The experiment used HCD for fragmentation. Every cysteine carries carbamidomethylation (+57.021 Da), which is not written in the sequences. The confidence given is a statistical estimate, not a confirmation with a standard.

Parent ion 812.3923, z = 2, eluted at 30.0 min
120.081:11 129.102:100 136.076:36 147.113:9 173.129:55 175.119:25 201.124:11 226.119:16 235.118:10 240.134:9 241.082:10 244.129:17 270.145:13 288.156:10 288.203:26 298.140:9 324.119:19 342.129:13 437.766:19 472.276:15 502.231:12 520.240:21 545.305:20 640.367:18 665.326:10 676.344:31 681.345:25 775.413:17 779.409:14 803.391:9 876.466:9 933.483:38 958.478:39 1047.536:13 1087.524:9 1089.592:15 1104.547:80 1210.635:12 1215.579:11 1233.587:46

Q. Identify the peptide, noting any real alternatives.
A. FDKEGNGTVMGAEIR [highly likely, 85%]; or FDKEGNGTVMGAELR [less likely, 15%]

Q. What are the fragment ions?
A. 1104.547 -> y11+ | 173.129 -> TV-CO internal | 1233.587 -> y12+ | 933.483 -> y9+ | 676.344 -> y6+ | 288.203 -> y2+ | 681.345 -> y13++ | 175.119 -> y1+ | 520.240 -> b4+ | 545.305 -> y5+ | 775.413 -> y7+ | 244.129 -> DK internal | 502.231 -> b4-H2O+ | 201.124 -> TV internal | 1215.579 -> y12-H2O+ | 120.081 -> F immonium | 803.391 -> precursor-H2O++ | 876.466 -> y8+ | 1087.524 -> y11-NH3+

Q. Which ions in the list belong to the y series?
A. y1, y2, y5, y6, y7, y8, y9, y11, y12 and y13.

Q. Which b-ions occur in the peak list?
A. b4.

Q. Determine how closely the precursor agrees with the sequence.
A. Taking 812.3934 as the calculated m/z, the error equals -1.4 ppm.